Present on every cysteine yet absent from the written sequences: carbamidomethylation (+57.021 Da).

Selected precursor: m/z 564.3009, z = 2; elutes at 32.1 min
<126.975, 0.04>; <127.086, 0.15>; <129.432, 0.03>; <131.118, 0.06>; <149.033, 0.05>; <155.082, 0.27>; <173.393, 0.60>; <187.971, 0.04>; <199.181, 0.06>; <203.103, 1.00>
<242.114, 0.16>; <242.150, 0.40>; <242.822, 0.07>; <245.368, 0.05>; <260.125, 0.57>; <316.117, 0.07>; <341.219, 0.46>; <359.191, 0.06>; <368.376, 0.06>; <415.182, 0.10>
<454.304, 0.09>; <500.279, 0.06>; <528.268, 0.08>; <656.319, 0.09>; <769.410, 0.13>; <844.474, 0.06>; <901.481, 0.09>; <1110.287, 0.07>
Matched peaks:
y2 203.10
y3 260.13
y4 359.19
b2 242.15
b3 341.22
b4 454.30
b7 769.41
y3-H2O 242.11
int GP-CO 127.09
int GP 155.08
int ADEV 415.18
Peptide matches: {"IQVIADEVGPS": "secure, 99%"}
Modified residues: none
Molecular formula: C49H82N12O18
Calculated monoisotopic mass: 1126.5870 Da
Precursor error: +0.2 ppm
Explained intensity: 68%
Protein: Single-stranded DNA-binding protein (ssb, A0A0D8FW67)
Residues: 98-108
Protein's organism: Ferrimicrobium acidiphilum
Termini: one end was not made by the enzyme

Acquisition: Species: Ferrimicrobium acidiphilum DSM 19497. Experimental condition: run type: fraction series; strain: DSM 19497; material: cells; fraction: basic reverse phase fraction 05. Proteins were subjected to digestion with trypsin. Instrument: Orbitrap Fusion (fragmentation by HCD).